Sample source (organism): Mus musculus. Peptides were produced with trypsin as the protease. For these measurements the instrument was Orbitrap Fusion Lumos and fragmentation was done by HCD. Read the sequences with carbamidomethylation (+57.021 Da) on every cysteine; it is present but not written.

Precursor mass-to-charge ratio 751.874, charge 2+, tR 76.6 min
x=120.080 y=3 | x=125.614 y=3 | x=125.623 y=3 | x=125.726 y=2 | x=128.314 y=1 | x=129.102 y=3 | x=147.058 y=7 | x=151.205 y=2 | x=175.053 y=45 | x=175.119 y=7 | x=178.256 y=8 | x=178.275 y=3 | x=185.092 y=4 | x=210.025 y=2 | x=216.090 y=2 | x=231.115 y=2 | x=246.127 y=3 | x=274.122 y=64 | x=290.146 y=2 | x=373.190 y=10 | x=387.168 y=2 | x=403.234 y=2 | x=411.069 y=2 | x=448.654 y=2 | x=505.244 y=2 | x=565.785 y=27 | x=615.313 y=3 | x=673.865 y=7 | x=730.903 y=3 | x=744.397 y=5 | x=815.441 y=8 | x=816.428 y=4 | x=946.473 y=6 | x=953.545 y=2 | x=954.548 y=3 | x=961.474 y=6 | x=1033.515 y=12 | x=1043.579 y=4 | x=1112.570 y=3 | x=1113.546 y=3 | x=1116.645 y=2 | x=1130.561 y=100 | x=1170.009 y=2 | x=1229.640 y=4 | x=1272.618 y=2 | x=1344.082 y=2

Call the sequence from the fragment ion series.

A precursor at m/z 751.874 with charge 2+ means a neutral mass of 1501.733 Da.

y ladder as read from the C-terminus, with water plus a proton (19.018) as the base:
y1 175.119: +156.101 = R
y2 290.146: +115.027 = D
y3 403.234: +113.088 = L/I
y 744.397: +341.163 = an open gap
y 815.441: +71.044 = A
y 946.473: +131.032 = M
y 1033.515: +87.042 = S
y 1130.561: +97.046 = P
y 1229.640: +99.079 = V
Step from the final y ion to the whole peptide (MH+): 273.10 = perhaps C(+57.02) + L/I, or S + W (order unknown)

b ions in order from the N-terminus, measured from a proton (1.007):
b 175.053: +174.046 = a gap consistent with S + S
b 274.122: +99.069 = V
b 373.190: +99.068 = V

These singly charged ions give only part of the sequence: <gap 174.046>VVPSMA<gap 341.163>LDR. Any L could be I.

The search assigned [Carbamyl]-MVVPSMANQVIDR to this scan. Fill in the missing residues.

[Carbamyl]-M accounts for the 174.046 gap (calc. 174.046).
NQV accounts for the 341.163 gap (calc. 341.170).
Total: 1501.738 Da calculated, 1501.733 Da from the precursor.

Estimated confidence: 90%
Assigned peaks:
* 147.058 = a1
* 175.053 = b1
* 175.119 = y1
* 185.092 = int PS
* 246.127 = a2
* 274.122 = b2
* 290.146 = y2
* 373.190 = b3
* 387.168 = int PSMA
* 403.234 = y3
* 565.785 = y10^2
* 615.313 = y11^2
* 744.397 = y6
* 815.441 = y7
* 946.473 = y8
* 1033.515 = y9
* 1112.570 = y10-H2O
* 1113.546 = y10-NH3
* 1130.561 = y10
* 1229.640 = y11